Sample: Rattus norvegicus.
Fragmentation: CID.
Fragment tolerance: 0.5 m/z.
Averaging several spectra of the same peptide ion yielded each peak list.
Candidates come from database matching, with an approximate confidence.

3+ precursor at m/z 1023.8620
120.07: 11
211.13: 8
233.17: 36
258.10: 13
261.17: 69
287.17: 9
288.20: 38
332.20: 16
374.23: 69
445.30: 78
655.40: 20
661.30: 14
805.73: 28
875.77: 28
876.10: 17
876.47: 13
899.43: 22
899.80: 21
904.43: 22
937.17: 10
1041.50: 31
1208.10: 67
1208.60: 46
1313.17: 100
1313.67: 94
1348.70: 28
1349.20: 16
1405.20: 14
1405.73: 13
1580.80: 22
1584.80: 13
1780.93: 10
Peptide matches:
* LFLAPLPC(cam)TEFSLGQQLLHATAEEDLR	0.90
PTMs: carbamidomethylation on C8
Molecular formula: C138H217N35O42S
Calculated monoisotopic mass: 3068.5641 Da
Share of listed intensity explained: 72%
Fragment ions: {"F immonium": 120.07, "a2": 233.17, "b2": 261.17, "y2": 288.20, "b3": 374.23, "b4": 445.30, "b6": 655.40, "y5": 661.30, "y21^3": 805.73, "y23^3": 875.77, "y24^3": 899.43, "y8": 904.43, "y25^3": 937.17, "y9": 1041.50, "y21^2": 1208.10, "y23^2": 1313.17, "y24^2 or a12": 1348.70, "y25^2": 1405.20, "y14": 1580.80, "y16": 1780.93}